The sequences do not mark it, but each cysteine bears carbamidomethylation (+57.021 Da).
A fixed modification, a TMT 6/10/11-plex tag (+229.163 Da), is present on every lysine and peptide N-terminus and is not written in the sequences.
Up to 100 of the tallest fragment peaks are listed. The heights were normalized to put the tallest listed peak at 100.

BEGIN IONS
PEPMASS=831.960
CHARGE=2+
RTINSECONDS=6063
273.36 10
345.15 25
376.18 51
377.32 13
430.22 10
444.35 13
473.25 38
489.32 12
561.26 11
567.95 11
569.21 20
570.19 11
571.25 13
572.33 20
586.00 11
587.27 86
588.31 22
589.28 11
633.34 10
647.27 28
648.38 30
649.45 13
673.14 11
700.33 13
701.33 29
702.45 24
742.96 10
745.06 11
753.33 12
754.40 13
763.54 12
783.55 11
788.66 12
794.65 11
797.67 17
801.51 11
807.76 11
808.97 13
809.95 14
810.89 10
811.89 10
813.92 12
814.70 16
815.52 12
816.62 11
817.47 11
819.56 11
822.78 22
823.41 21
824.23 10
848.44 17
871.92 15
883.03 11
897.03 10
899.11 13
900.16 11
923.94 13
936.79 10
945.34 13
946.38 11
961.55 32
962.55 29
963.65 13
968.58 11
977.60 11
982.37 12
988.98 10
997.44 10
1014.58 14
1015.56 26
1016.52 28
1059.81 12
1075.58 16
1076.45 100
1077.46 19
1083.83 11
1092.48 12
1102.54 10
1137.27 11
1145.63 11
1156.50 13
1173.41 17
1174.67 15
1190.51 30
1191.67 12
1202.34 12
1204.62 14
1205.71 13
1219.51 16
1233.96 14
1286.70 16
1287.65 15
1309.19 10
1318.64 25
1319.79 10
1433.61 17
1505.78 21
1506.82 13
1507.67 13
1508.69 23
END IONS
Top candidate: DVQEFIDNPK
P(correct): 99%
Mods: only the fixed ones
Formula: C69[13C]8H121N15[15N]2O23
Theoretical neutral mass: 1661.9030 Da
Cleavages seen: 9 of 9
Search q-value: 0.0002
Protein's organism: Homo sapiens
Precursor neutral mass: 1661.905 Da
Residues the ladder does not order: none
Peaks accounted for:
345.15 b1
376.18 y1
377.32 y1 isotope
444.35 b2
473.25 y2
572.33 b3
587.27 y3
588.31 y3 isotope
701.33 b4
848.44 b5
961.55 b6
1076.45 b7
1077.46 b7 isotope
1190.51 b8
1191.67 b8 isotope
1219.51 y8
1318.64 y9
1319.79 y9 isotope

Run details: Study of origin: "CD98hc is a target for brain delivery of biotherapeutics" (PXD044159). Sample from Homo sapiens. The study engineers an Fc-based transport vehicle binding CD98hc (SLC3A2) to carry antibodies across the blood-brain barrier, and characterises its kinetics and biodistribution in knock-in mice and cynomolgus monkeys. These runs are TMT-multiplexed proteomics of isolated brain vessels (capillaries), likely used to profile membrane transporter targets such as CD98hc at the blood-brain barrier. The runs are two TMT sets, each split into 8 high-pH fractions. Digest: trypsin. Fragmentation: CID; instrument: Orbitrap Fusion. Fragment m/z values are accurate only to about 0.5.